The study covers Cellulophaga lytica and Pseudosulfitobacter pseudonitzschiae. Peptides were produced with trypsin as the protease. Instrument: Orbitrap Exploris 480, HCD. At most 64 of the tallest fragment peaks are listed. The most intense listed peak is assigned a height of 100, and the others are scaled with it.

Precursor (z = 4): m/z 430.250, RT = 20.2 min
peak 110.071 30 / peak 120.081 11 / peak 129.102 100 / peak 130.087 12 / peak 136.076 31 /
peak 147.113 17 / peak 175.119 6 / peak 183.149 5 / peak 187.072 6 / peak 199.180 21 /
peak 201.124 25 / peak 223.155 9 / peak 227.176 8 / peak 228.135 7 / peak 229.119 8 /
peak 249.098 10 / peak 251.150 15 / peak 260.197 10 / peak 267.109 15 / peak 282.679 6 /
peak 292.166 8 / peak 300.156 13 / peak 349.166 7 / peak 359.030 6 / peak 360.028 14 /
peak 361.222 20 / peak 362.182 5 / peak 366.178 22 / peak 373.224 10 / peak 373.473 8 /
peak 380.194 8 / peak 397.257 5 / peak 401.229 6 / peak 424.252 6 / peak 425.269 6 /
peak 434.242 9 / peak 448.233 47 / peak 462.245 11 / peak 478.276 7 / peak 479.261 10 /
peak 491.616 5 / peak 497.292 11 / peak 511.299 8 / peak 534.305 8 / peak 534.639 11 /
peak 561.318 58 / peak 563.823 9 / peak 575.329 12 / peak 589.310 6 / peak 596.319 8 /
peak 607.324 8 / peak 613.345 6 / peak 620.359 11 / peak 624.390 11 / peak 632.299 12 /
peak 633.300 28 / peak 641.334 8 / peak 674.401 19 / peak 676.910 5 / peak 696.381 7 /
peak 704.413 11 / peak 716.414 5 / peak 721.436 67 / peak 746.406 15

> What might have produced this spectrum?
- VEHLLNYKPLNHIK	confident

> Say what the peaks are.
147.113 → y(1)
260.197 → y(2)
397.257 → y(3)
511.299 → y(4)
624.390 → y(5)
721.436 → y(6)
361.222 → y(6)^2
425.269 → y(7)^2
563.823 → y(9)^2
620.359 → y(10)^2
676.910 → y(11)^2
497.292 → y(12)^3
373.224 → y(12)^4
229.119 → b(2)
366.178 → b(3)
479.261 → b(4)
129.102 → y(1)-H2O
130.087 → y(1)-NH3
704.413 → y(6)-NH3
201.124 → a(2)
362.182 → int EHL-H2O
380.194 → int EHL
462.245 → int PLNH
478.276 → int HLLN
575.329 → int PLNHI
110.071 → immonium H
136.076 → immonium Y
373.473 → y(12)^4 M+1